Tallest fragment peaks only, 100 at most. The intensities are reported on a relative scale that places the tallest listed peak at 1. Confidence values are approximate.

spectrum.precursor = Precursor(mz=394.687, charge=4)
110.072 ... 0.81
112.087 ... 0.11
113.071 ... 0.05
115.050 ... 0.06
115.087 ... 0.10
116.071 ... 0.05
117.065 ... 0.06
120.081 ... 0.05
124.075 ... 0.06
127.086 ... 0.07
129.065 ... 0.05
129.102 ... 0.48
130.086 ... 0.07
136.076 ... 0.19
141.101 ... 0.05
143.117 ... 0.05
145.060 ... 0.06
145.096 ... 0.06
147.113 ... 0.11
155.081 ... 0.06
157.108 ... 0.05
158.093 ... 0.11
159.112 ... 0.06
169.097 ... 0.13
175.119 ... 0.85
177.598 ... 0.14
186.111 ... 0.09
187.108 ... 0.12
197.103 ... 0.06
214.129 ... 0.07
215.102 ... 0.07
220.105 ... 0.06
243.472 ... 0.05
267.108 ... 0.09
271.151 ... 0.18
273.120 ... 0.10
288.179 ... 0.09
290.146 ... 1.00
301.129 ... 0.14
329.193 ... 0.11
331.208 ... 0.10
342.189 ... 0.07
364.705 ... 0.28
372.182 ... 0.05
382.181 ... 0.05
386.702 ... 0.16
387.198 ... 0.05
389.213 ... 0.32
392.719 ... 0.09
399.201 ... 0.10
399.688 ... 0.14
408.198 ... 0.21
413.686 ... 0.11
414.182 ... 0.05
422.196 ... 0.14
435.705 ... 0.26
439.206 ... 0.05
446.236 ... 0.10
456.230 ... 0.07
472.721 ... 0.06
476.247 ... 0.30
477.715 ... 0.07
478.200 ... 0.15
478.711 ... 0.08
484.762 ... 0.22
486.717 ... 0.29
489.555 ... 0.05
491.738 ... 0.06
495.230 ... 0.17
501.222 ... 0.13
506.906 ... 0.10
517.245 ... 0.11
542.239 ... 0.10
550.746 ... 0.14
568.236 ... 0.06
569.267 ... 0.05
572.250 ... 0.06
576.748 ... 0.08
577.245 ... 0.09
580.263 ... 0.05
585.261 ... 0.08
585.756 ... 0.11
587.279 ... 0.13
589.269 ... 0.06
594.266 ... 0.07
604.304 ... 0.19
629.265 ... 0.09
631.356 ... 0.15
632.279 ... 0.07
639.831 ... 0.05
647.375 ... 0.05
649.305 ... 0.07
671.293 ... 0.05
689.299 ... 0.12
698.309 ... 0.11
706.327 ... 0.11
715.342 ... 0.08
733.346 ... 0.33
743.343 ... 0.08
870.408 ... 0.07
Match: GGRQGSYHEQSVDR
Probability correct: 0.99
Theoretical neutral mass: 1574.7186 Da
Cleavages seen: 12 of 13
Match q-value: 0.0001
Protein match: Filaggrin (FLG, P20930)
Protein's organism: Homo sapiens
Neutral mass: 1574.719 Da
Fragment assignments: 290.146 y2 | 175.119 y1 | 110.072 H immonium | 733.346 y6 | 389.213 y3 | 476.247 y4 | 486.717 b9++ | 435.705 y7++ | 136.076 Y immonium | 604.304 y5 | 271.151 b3 | 478.200 b9-NH3++ | 422.196 b8++ | 301.129 int. YH | 550.746 b10++ | 587.279 y5-NH3 | 169.097 int. SV-H2O | 689.299 b7-NH3 | 187.108 int. SV | 158.093 y1-NH3 | 585.756 b11-NH3++ | 112.087 R-NH3 immonium | 413.686 b8-NH3++ | 706.327 b7 | 542.239 b10-NH3++ | 506.906 y13+++ | 273.120 y2-NH3 | 267.108 int. HE | 585.261 b11-H2O++ | 715.342 y6-H2O | 342.189 int. GRQ | 214.129 int. GR | 456.230 b5 | 594.266 b11++ | 870.408 y7 | 215.102 int. VD | 477.715 b9-H2O++ | 117.065 int. GS-CO | 145.060 int. GS | 159.112 int. SV-CO | 589.269 y10++ | 115.050 b2 | 220.105 b5-NH3++ | 439.206 b5-NH3 | 580.263 y10-H2O++ | 382.181 b4-NH3 | 157.108 y1-H2O

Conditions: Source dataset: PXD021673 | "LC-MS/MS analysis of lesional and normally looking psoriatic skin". Sample origin: Homo sapiens. Proteins were cut into peptides with trypsin. Fragmentation: HCD; instrument: Q Exactive.